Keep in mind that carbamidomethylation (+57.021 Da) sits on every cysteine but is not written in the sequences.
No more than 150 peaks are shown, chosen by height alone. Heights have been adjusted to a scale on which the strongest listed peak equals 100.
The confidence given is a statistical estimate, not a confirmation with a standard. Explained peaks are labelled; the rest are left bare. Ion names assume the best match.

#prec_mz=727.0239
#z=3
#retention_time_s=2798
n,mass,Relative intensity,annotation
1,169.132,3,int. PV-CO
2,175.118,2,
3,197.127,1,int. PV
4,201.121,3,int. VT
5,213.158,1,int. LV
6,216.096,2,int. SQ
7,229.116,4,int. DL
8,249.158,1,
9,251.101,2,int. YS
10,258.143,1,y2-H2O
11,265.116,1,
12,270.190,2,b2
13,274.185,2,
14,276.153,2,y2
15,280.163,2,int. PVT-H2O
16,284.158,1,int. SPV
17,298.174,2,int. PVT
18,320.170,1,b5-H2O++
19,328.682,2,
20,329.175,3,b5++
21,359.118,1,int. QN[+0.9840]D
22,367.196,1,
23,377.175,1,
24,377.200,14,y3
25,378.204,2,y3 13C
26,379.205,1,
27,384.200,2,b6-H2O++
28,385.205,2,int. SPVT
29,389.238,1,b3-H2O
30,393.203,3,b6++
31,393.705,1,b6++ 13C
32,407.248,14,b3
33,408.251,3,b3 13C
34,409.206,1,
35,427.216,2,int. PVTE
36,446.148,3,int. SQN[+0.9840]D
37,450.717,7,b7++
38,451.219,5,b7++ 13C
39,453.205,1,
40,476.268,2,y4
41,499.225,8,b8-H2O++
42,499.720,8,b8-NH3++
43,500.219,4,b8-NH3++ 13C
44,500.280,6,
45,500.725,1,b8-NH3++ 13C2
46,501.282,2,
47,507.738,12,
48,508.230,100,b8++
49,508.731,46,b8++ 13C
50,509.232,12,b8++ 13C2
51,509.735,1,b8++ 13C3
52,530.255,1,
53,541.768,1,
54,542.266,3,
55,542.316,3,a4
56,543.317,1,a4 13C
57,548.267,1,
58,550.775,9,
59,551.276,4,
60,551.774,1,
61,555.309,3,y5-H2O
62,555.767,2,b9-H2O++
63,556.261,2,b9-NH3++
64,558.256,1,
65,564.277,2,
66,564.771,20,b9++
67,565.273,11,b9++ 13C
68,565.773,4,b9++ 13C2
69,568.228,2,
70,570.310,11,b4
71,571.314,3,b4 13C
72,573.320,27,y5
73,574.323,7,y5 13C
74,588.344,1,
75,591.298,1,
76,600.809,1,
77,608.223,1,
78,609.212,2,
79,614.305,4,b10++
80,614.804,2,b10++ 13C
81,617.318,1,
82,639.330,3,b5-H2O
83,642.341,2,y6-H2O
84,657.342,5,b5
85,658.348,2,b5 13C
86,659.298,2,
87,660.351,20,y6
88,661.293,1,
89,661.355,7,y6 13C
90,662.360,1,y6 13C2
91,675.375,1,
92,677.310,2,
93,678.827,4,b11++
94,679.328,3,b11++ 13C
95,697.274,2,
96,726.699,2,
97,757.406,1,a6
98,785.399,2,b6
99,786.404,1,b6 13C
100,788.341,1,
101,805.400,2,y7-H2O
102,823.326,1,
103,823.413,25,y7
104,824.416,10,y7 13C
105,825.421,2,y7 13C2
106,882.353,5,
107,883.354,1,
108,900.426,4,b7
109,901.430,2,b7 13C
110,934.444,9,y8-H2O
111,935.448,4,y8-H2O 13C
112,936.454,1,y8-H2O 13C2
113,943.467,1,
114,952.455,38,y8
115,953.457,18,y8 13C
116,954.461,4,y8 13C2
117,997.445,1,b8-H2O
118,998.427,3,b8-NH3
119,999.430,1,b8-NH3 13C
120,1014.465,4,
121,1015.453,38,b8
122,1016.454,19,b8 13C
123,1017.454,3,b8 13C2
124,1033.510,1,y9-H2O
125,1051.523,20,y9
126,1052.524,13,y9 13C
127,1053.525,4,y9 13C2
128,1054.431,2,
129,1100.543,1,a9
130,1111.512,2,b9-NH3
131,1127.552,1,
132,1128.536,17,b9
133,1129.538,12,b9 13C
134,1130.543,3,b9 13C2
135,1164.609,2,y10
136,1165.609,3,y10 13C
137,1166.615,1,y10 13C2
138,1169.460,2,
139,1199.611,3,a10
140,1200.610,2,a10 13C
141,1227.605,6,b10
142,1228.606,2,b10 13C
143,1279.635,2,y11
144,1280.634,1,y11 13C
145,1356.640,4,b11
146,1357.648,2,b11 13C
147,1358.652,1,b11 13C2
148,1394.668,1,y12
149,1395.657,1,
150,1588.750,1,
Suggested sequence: RIHYSQN[+0.9840]DLVEYSPVTEK
How sure: 0.98
PTMs: deamidation on N7; Elemental formula: C96H147N25O33; Calculated mass: 2178.0593 Da; Order taken from the database: R1-I2, E17-K18

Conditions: Proteolysis: trypsin. Precursors were fragmented using HCD; instrument: Orbitrap Fusion Lumos.